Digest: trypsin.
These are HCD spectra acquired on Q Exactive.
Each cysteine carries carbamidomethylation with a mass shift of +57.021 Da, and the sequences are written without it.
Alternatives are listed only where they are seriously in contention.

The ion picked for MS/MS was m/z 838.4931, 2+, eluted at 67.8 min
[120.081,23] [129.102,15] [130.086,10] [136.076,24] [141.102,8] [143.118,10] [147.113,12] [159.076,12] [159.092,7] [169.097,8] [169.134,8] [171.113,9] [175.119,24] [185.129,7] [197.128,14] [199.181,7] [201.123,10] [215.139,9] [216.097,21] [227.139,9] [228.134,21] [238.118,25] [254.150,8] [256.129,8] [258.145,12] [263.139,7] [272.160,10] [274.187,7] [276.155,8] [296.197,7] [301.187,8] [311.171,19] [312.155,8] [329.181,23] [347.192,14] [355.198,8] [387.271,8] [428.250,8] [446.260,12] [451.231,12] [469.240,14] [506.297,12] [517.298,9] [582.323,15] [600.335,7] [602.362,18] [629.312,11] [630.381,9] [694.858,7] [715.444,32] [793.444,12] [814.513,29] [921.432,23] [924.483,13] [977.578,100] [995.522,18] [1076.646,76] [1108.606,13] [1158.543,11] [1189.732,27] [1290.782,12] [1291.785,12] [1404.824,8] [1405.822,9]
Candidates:
#1 SALNTLVYVLNTIVR - very strong
Modifications: none | Precursor mass error: +2.9 ppm | Matched intensity: 59% | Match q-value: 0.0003 | Precursor neutral mass: 1674.972 Da | Order not fixed by the main ion series: S1-A2, N11-T12
Assignments:
immonium Y: 136.076
b2: 159.076
y1: 175.119
int. AL: 185.129
int. TL-H2O: 197.128
int. TL: 215.139
int. NT: 216.097
int. LN: 228.134
b3-H2O: 254.150
int. VY: 263.139
b3: 272.160
y2: 274.187
int. LNT-H2O: 311.171
int. LNT: 329.181
y3: 387.271
int. NTLV: 428.250
b5-H2O: 469.240
b6-H2O: 582.323
b6: 600.335
y5: 602.362
y6: 715.444
y7: 814.513
y8: 977.578
y9: 1076.646
y10: 1189.732
y11: 1290.782
y11 M+1: 1291.785
y12: 1404.824
y12 M+1: 1405.822